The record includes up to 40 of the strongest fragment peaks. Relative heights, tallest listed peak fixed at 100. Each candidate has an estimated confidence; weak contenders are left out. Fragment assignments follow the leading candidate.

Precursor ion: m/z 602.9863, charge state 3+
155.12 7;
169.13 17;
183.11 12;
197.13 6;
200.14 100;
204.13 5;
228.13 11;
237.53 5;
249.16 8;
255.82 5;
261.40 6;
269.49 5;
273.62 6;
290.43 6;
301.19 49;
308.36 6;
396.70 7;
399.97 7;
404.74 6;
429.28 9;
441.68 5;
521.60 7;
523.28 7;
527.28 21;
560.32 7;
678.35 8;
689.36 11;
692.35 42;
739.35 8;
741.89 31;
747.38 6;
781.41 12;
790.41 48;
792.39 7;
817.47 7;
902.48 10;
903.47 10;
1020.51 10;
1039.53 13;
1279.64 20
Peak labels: y2 +GK (204.13) | y3 +P (301.19) | y4 +K (429.28) | y5 +M (560.32) | y6 +E (689.36) | y8 +NV (902.48) | y9 +H (1039.53) | y13 2+ (692.35) | y14 2+ +V (741.89) | y15 2+ +P (790.41) | y15 3+ (527.28) | b2 +NI (228.13) | y15-H2O 2+ (781.41) | a2 (200.14) | internal-PV-CO (169.13) | internal-PV (197.13) | y8 isotope (903.47)
Candidates, best first:
1) NIPVGSTVHNVEMKPGK - very high, 99%
Theoretical neutral mass: 1805.9458 Da; Cleavages seen: 10 of 16; Observed mass: 1805.937 Da; Order not fixed by the main ion series: N1-I2, G5-V8, N10-V11, G16-K17

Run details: Digest: trypsin. Mass spectrometer: Orbitrap Fusion Lumos. Fragmentation method: HCD.